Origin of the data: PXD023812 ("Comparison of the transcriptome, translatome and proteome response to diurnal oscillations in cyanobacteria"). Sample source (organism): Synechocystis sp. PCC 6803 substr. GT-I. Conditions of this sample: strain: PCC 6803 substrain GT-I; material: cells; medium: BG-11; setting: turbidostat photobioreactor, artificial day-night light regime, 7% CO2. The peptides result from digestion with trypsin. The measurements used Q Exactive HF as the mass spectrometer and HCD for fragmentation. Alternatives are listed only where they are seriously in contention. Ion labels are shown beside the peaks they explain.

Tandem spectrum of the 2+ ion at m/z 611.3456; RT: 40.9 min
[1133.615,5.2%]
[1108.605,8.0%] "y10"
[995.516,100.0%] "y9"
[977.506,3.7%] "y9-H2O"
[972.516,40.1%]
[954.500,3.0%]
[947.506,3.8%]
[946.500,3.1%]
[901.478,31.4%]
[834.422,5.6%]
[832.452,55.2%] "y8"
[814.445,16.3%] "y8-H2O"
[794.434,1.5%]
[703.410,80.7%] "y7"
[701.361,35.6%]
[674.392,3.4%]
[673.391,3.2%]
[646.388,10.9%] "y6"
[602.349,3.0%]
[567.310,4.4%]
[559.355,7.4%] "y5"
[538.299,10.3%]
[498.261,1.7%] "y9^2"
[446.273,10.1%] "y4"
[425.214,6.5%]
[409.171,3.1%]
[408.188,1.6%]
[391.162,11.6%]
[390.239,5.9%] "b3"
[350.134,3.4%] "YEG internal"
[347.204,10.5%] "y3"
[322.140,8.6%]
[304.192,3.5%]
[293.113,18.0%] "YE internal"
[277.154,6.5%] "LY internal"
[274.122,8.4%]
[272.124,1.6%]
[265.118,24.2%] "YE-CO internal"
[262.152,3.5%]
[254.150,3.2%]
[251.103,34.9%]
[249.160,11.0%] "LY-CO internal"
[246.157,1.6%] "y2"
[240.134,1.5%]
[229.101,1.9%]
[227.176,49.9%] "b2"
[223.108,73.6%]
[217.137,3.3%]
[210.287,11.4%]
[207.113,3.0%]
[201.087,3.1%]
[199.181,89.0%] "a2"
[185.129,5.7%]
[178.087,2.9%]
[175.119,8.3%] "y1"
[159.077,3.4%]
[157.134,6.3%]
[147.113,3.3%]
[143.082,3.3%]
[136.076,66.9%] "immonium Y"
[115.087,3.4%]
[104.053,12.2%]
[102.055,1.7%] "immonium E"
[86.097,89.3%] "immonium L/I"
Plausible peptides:
  LLYEGSLVTAR [confident]
PTMs: none; Chemical formula: C55H92N14O17; Matched intensity: 64%; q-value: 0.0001; Protein match: Sll1693 protein (sll1693, P73705); Organism: Synechocystis sp.; Neutral mass: 1220.677 Da; Stretches of unproven order: none